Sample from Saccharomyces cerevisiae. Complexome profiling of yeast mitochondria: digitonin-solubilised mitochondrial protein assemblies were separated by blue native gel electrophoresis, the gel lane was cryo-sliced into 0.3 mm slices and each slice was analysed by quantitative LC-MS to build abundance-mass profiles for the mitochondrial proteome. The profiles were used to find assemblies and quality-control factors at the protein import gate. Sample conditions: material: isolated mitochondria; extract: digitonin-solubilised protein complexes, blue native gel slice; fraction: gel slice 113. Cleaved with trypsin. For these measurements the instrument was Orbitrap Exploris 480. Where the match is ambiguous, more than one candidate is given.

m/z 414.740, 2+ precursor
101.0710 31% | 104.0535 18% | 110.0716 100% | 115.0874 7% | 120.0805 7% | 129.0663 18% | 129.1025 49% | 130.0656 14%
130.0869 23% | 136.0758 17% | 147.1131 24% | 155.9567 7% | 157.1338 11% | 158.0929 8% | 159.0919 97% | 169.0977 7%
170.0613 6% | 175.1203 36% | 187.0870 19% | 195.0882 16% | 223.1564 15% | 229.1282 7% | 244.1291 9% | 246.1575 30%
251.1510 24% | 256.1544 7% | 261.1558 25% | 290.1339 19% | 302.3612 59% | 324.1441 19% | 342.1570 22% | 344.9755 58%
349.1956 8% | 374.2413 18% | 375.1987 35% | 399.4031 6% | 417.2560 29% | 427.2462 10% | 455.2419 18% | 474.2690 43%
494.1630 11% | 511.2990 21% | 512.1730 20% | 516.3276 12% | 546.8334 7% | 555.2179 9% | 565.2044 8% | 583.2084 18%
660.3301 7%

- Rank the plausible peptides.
  HGFILNK (confidence 98%)

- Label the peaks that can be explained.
  110.0716 imm H | 120.0805 imm F | 129.1025 y1-H2O | 130.0869 y1-NH3 | 147.1131 y1 | 195.0882 b2 | 244.1291 y2-NH3 | 261.1558 y2 | 324.1441 b3-H2O | 342.1570 b3 | 374.2413 y3 | 427.2462 a4 | 455.2419 b4

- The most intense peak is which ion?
  You are looking at imm H at m/z 110.0716, which corresponds to the immonium ion of histidine.

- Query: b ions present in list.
  b2, b3 and b4.